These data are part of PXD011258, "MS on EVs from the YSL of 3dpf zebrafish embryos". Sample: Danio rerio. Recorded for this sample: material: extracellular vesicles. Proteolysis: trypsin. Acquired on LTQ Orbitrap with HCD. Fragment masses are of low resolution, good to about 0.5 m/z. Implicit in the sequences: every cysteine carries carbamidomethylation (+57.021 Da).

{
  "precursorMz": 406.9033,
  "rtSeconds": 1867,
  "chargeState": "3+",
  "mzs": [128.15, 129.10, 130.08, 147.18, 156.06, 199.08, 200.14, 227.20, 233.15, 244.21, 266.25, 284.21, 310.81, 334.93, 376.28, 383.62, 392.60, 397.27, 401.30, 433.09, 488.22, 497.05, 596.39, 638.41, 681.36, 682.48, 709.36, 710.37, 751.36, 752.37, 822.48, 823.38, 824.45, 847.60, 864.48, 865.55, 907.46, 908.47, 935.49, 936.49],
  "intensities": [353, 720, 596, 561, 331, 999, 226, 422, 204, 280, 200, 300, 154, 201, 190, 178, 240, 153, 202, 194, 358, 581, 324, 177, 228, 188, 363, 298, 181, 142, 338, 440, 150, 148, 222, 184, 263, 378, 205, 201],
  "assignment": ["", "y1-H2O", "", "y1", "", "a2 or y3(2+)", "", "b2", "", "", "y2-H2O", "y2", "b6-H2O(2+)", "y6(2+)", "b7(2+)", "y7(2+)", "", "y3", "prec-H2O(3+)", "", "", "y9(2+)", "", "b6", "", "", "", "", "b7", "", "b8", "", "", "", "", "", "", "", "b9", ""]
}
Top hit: (+26.02)-AEARPSIAIHK
ID confidence: favoured
Could also be: none in contention
Observed mass: 1217.688 Da